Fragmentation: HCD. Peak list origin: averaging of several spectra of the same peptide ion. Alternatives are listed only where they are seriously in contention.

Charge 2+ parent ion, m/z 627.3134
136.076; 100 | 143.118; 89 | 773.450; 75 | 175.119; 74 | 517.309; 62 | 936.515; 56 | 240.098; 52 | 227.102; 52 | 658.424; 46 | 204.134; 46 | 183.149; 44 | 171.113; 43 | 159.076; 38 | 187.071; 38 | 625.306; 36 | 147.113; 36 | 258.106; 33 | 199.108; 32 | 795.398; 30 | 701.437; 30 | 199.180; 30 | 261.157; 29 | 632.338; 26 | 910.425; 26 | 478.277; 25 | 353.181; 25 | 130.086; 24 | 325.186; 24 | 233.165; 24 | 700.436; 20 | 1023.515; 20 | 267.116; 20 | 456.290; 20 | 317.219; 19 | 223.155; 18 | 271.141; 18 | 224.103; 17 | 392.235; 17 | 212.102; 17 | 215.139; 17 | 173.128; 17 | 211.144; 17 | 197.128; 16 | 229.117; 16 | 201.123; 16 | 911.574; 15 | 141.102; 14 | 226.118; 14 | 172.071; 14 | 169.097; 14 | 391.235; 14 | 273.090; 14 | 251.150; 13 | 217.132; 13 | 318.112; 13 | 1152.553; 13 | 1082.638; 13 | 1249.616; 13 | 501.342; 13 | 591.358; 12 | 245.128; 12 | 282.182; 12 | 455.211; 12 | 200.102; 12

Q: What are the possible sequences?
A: DAMYN[Deamidated]GSLLIR (confidence 99%)

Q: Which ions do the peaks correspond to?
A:
mz,ion
136.076,Y immonium
159.076,a2+
175.119,y1+
187.071,b2+
318.112,b3+
658.424,y6+
773.450,y7+
936.515,y8+

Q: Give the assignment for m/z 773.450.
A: Ion y7+ is the peak at m/z 773.450: the last 7 residues (NGSLLIR), charge 1+.

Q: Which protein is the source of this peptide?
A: DNA-binding transcriptional repressor Mlc (mlc, P50456), residues 392 to 402.

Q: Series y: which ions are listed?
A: y1, y6, y7 and y8.